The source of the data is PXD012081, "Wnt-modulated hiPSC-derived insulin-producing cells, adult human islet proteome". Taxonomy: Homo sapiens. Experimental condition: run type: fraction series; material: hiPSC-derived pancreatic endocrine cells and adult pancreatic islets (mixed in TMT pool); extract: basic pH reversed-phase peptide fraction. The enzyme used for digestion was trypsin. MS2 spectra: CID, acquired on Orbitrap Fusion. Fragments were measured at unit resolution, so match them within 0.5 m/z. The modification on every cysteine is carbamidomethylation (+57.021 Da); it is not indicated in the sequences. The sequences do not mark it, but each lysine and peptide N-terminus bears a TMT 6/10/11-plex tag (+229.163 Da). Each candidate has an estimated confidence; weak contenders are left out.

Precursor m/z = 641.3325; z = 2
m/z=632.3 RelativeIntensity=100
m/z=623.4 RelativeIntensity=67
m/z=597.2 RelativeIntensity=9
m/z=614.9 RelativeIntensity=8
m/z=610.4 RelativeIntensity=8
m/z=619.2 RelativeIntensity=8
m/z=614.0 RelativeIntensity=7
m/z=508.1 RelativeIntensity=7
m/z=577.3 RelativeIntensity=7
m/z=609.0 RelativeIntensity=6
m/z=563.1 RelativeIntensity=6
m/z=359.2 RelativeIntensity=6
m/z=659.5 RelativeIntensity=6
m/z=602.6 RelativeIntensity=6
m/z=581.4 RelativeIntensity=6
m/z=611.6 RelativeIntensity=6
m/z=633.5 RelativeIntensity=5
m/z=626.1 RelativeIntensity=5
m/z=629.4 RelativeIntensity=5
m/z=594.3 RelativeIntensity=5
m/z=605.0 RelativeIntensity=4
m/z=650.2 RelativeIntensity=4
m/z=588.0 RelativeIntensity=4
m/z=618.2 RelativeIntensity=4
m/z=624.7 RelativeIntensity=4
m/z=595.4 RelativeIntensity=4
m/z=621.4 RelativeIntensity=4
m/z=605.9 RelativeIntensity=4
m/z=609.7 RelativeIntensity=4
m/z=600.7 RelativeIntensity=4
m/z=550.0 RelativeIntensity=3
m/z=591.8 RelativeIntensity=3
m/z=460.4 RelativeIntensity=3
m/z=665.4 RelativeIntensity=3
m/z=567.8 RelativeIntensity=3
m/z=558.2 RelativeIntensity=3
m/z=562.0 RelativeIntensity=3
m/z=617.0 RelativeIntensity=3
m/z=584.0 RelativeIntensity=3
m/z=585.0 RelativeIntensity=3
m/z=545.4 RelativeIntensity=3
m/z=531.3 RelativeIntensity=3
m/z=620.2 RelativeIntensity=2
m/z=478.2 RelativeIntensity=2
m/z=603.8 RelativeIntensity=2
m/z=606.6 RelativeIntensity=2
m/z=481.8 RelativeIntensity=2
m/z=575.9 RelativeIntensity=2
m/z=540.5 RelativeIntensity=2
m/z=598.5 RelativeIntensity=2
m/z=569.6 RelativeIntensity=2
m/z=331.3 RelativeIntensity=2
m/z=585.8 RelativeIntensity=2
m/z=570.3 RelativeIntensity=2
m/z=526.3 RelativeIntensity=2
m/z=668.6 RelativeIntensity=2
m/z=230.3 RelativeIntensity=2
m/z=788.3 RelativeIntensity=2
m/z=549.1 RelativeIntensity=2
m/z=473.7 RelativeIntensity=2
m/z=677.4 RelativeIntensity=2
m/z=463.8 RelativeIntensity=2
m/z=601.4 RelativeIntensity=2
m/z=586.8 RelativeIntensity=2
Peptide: M(+15.99)MDADPK
ID confidence: low
Other possibilities: MM(+15.99)DADPK [very low]
Measured neutral mass: 1280.650 Da
Annotation (best match): 508.1 b2+, 623.4 b3+, 359.2 y1-NH3+, 632.3 parent-H2O++